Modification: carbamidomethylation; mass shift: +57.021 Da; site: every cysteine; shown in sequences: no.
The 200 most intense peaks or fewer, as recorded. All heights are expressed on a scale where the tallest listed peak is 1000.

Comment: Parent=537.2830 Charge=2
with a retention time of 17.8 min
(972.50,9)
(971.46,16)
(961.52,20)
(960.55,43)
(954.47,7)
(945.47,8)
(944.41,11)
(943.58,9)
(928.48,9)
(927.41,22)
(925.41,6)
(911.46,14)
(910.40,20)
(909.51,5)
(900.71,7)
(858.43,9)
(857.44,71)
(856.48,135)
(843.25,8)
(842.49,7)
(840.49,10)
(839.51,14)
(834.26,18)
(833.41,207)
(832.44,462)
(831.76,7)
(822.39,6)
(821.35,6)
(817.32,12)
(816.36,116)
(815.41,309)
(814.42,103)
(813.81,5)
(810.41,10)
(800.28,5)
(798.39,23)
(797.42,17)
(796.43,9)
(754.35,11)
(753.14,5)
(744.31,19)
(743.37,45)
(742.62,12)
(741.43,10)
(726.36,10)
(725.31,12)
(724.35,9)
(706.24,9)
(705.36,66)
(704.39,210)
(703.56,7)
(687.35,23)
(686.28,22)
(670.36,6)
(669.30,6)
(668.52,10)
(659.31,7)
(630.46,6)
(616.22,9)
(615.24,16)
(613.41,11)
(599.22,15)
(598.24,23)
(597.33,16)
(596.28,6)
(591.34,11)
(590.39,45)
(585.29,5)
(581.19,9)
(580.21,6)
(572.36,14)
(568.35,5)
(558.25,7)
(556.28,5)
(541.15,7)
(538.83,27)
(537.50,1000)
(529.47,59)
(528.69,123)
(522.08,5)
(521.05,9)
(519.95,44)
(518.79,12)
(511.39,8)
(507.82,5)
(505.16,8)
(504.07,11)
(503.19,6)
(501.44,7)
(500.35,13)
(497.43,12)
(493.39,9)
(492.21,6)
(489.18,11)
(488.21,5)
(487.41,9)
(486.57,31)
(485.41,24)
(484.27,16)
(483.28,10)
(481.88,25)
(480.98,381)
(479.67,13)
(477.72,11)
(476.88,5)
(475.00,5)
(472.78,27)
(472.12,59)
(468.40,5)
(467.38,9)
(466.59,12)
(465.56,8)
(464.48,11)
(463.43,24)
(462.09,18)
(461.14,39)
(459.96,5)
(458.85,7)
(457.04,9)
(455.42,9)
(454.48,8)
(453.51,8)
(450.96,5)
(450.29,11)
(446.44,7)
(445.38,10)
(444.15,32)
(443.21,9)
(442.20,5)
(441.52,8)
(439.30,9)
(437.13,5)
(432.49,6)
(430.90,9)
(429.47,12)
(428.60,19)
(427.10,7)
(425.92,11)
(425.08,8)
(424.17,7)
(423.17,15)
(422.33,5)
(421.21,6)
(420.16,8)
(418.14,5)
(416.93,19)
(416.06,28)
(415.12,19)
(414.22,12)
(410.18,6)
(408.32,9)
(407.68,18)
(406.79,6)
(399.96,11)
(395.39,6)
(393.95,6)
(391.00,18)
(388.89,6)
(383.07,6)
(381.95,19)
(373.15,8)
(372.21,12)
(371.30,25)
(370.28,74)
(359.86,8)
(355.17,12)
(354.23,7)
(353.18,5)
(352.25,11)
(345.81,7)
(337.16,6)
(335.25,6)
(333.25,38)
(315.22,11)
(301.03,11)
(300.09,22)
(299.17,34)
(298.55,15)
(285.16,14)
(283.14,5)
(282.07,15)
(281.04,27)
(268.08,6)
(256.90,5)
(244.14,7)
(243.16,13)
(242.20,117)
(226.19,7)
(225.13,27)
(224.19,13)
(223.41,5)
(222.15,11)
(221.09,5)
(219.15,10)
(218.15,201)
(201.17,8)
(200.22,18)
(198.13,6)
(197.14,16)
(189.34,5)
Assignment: LKQNEQDAK, high
Formula: C44H76N14O17 | Calculated monoisotopic mass: 1072.5513 Da | Intensity explained: 48% | Backbone bonds with an ion: 8 of 8 | Order taken from the database: none
Peak assignments: y7 at 832.44 | y8++ at 480.98 | y7-NH3 at 815.41 | y6 at 704.39 | y7 isotope at 833.41 | y2 at 218.15 | b7 at 856.48 | b2 at 242.20 | y7-NH3 isotope at 816.36 | y7-H2O at 814.42 | b3 at 370.28 | b7 isotope at 857.44 | y6 isotope at 705.36 | y5 at 590.39 | y8 at 960.55 | y3 at 333.25 | b2-NH3 at 225.13 | b3 isotope at 371.30 | y6-NH3 at 687.35 | b8 at 927.41 | y8 isotope at 961.52 | y2-H2O at 200.22 | b4 at 484.27 | y5-H2O at 572.36 | b2-H2O at 224.19 | y5 isotope at 591.34 | b3-H2O at 352.25 | b5 at 613.41 | y3-H2O at 315.22 | b6 at 741.43 | b8 isotope at 928.48

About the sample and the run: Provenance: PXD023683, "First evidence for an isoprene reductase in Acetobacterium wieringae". Proteins were digested with trypsin. The spectra come from Orbitrap Fusion Lumos, and fragmentation was by HCD. Fragments were measured at unit resolution, so match them within 0.5 m/z.